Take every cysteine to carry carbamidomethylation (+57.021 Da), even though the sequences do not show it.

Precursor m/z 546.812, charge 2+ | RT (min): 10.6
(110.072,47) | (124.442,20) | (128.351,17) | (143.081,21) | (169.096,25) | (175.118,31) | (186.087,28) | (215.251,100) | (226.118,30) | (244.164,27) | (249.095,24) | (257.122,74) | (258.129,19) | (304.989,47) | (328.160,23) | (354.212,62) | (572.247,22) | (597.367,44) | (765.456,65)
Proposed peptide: AANAPAPGAKPK (confidence 0.90)
Theoretical neutral mass: 1091.6087 Da | Intensity explained: 48% | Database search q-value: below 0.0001 | From protein: Membrane protein insertase YidC (yidC, P9WIT5) | Protein's organism: Mycobacterium tuberculosis
Fragment assignments:
(110.072,47) [?] | (124.442,20) [?] | (128.351,17) [?] | (143.081,21) [b2] | (169.096,25) [?] | (175.118,31) [?] | (186.087,28) [?] | (215.251,100) [?] | (226.118,30) [int. APG] | (244.164,27) [y2] | (249.095,24) [?] | (257.122,74) [b3] | (258.129,19) [?] | (304.989,47) [?] | (328.160,23) [b4] | (354.212,62) [int. PGAK] | (572.247,22) [?] | (597.367,44) [y6] | (765.456,65) [y8]

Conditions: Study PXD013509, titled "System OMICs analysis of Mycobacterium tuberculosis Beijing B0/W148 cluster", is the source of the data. The sample derives from Mycobacterium tuberculosis. Cells grown statically in Middlebrook 7H9 with OADC, bead-beating lysis, SDS/DTT, 1D SDS-PAGE, in-gel trypsin digestion (fractionated or total load), C18 cleanup; nano-LC C18 with Q Exactive HF, data-dependent top-25 HCD. Experimental condition: material: cells; medium: Middlebrook 7H9 with OADC; extract: whole-cell lysate, in-gel trypsin digest. Proteins were proteolysed with trypsin.